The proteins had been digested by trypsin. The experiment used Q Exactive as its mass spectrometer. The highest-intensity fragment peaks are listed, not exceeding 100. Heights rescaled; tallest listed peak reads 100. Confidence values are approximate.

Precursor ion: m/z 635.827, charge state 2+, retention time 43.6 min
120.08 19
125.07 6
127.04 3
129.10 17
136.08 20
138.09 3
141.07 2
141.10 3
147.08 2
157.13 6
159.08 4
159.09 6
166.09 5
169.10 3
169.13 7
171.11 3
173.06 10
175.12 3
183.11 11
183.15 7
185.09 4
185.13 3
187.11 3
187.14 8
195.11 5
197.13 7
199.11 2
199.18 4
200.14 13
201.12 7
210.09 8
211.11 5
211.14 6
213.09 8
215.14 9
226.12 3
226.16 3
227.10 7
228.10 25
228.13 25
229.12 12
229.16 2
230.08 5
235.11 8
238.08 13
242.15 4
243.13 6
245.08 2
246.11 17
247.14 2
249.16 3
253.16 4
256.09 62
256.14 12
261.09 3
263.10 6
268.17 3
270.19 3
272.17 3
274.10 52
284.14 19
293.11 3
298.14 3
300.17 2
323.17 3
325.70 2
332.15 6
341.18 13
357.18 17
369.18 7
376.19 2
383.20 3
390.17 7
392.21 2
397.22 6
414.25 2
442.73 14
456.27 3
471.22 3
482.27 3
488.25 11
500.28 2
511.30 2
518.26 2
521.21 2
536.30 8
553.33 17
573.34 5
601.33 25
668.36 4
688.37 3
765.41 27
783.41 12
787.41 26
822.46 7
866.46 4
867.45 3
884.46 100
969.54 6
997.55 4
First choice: DGTLPWLRPDT
How sure: secure
Modified residues: none
Theoretical neutral mass: 1269.6354 Da
Matched intensity: 53%
Cleavages seen: 7 of 10
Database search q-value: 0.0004
Precursor neutral mass: 1269.639 Da
Ion assignments: 141.07 internal GT-H2O | 159.08 internal GT | 159.09 immonium W | 173.06 b2 | 183.15 internal LP-CO | 185.09 internal PD-CO | 187.14 internal TL-CO | 197.13 internal TL-H2O | 211.14 internal LP | 213.09 internal PD | 215.14 internal TL | 246.11 a3 | 256.09 b3-H2O | 270.19 internal LR | 274.10 b3 | 284.14 internal PW | 332.15 y3 | 369.18 b4-H2O | 397.22 internal LPW | 442.73 y7²⁺ | 456.27 internal WLR | 471.22 y4-NH3 | 482.27 internal LRPD | 488.25 y4 | 553.33 internal PWLR | 601.33 y5 | 765.41 internal PWLRPD | 787.41 y6 | 866.46 y7-H2O | 884.46 y7 | 997.55 y8